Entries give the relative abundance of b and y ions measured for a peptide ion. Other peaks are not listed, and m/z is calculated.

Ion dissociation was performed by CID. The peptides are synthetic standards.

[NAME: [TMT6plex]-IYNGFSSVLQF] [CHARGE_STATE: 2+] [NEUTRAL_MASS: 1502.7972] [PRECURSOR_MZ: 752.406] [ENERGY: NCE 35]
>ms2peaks
(294.145, 18) y2+|(343.254, 4) b1+
(407.229, 24) y3+|(506.297, 9) y4+
(593.329, 5) y5+|(620.361, 5) b3+
(677.382, 5) b4+|(680.361, 11) y6+
(824.450, 20) b5+|(884.451, 2) y8+
(911.482, 13) b6+|(998.494, 18) y9+
(1097.583, 100) b8+|(1161.557, 4) y10+
(1210.667, 62) b9+
$$$$

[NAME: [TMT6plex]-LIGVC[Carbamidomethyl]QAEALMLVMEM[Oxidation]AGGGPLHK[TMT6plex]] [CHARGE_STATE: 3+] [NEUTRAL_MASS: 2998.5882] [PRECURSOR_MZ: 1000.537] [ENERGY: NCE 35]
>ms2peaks
(343.254, 24) b1+|(376.276, 76) y1+
(419.261, 6) y6++|(447.772, 12) y7++
(456.338, 24) b2+|(483.290, 12) y8++
(513.360, 59) b3+|(556.808, 12) y9++
(612.428, 59) b4+|(621.329, 18) y10++
(626.419, 12) y3+|(686.849, 18) y11++
(723.471, 71) y4+|(736.384, 12) y12++
(772.459, 41) b5+|(780.493, 47) y5+
(792.926, 35) y13++|(837.514, 53) y6+
(858.446, 18) y14++|(894.536, 100) y7+
(900.517, 47) b6+|(914.988, 18) y15++
(950.506, 35) y16++|(965.573, 82) y8+
(971.555, 29) b7+|(1050.546, 18) y18++
(1100.597, 29) b8+|(1112.608, 35) y9+
(1114.576, 12) y19++|(1171.634, 41) b9+
(1194.591, 24) y20++|(1241.651, 29) y10+
(1272.636, 29) y22++|(1284.718, 35) b10+
(1312.667, 94) b23++|(1329.178, 47) y23++
(1372.691, 47) y11+|(1415.759, 29) b11+
(1471.760, 18) y12+|(1528.843, 29) b12+
(1584.844, 24) y13+|(1627.911, 47) b13+
(1715.884, 6) y14+|(1758.952, 12) b14+
$$$$

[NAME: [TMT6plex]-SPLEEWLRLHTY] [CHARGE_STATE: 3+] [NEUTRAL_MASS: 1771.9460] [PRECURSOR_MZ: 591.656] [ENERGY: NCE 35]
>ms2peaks
(182.081, 3) y1+|(283.129, 20) y2+
(317.202, 3) b1+|(401.732, 9) y6++
(420.188, 3) y3+|(494.772, 11) y7++
(527.339, 11) b3+|(533.272, 5) y4+
(559.293, 9) y8++|(620.848, 29) b8++
(656.382, 24) b4+|(677.390, 52) b9++
(689.373, 8) y5+|(728.883, 2) y11++
(745.919, 100) b10++|(785.424, 32) b5+
(796.443, 8) b11++|(802.457, 8) y6+
(971.504, 6) b6+|(988.536, 3) y7+
$$$$

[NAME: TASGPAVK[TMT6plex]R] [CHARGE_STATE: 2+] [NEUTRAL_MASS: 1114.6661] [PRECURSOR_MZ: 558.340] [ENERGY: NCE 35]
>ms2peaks
(173.092, 6) b2+|(175.119, 17) y1+
(260.124, 4) b3+|(317.146, 3) b4+
(351.745, 2) y4++|(400.271, 43) y5++
(414.198, 3) b5+|(428.782, 56) y6++
(471.285, 13) b8++|(472.298, 100) y7++
(485.235, 29) b6+|(507.816, 46) y8++
(532.377, 27) y2+|(584.304, 4) b7+
(631.445, 7) y3+|(702.482, 4) y4+
(799.535, 19) y5+|(856.557, 12) y6+
(941.562, 41) b8+|(943.589, 32) y7+
$$$$

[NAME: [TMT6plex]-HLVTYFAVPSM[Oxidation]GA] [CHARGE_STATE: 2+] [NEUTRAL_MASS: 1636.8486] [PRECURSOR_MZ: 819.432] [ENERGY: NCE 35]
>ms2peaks
(294.112, 2) y3+|(381.144, 1) y4+
(478.197, 55) y5+|(480.313, 1) b2+
(495.784, 1) b6++|(531.303, 4) b7++
(577.265, 5) y6+|(579.382, 3) b3+
(580.837, 2) b8++|(629.363, 1) b9++
(648.302, 1) y7+|(672.879, 2) b10++
(680.429, 2) b4+|(746.397, 3) b11++
(774.908, 3) b12++|(795.371, 2) y8+
(843.493, 3) b5+|(990.561, 5) b6+
(1061.598, 10) b7+|(1160.667, 100) b8+
$$$$

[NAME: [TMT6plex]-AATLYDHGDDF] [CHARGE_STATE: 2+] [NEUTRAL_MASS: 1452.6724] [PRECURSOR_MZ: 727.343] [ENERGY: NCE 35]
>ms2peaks
(301.207, 1) b1+|(372.244, 2) b2+
(473.292, 4) b3+|(501.266, 11) b7++
(529.777, 11) b8++|(586.376, 10) b4+
(587.291, 26) b9++|(590.221, 11) y5+
(644.804, 100) b10++|(705.247, 7) y6+
(749.440, 10) b5+|(864.466, 37) b6+
(868.311, 3) y7+|(1001.525, 6) b7+
$$$$

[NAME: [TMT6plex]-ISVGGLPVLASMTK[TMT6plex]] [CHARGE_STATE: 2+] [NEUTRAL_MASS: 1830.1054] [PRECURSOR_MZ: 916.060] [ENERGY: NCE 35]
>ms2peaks
(343.254, 12) b1+|(376.276, 12) y1+
(430.286, 15) b2+|(477.323, 9) y2+
(489.796, 1) y7++|(529.355, 14) b3+
(586.376, 11) b4+|(608.364, 7) y3+
(643.398, 32) b5+|(695.396, 18) y4+
(744.937, 2) y13++|(756.482, 82) b6+
(766.433, 21) y5+|(853.534, 5) b7+
(879.517, 19) y6+|(952.603, 15) b8+
(978.586, 3) y7+|(1065.687, 13) b9+
(1075.638, 100) y8+|(1136.724, 11) b10+
(1188.722, 6) y9+|(1223.756, 4) b11+
(1245.744, 11) y10+|(1302.765, 32) y11+
(1354.797, 3) b12+|(1401.834, 9) y12+
(1455.844, 6) b13+|(1488.866, 23) y13+
$$$$

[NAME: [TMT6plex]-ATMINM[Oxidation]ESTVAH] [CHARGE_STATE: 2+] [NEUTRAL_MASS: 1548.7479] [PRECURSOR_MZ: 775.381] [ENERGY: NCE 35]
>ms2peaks
(227.114, 11) y2+|(301.207, 5) b1+
(326.182, 5) y3+|(402.255, 5) b2+
(514.262, 16) y5+|(533.295, 16) b3+
(646.380, 37) b4+|(760.422, 26) b5+
(904.383, 11) y8+|(907.458, 11) b6+
(1036.500, 32) b7+|(1123.532, 11) b8+
(1224.580, 21) b9+|(1323.649, 53) b10+
(1394.686, 100) b11+
$$$$

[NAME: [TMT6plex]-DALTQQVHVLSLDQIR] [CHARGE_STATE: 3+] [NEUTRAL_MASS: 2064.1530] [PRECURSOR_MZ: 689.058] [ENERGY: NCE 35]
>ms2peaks
(288.203, 1) y2+|(345.197, 3) b1+
(416.234, 26) b2+|(529.318, 17) b3+
(531.289, 10) y4+|(540.812, 24) y9++
(561.809, 100) b8++|(590.346, 3) y10++
(611.343, 58) b9++|(630.366, 12) b4+
(644.373, 11) y5+|(654.375, 2) y11++
(667.885, 17) b10++|(711.401, 5) b11++
(718.404, 2) y12++|(731.405, 39) y6+
(758.425, 14) b5+|(767.943, 1) b12++
(768.928, 1) y13++|(825.457, 26) b13++
(844.489, 90) y7+|(860.989, 2) y15++
(886.483, 27) b6+|(889.486, 9) b14++
(943.557, 41) y8+|(946.028, 9) b15++
(985.552, 48) b7+|(1080.616, 25) y9+
(1122.610, 1) b8+|(1179.684, 3) y10+
(1221.679, 2) b9+
$$$$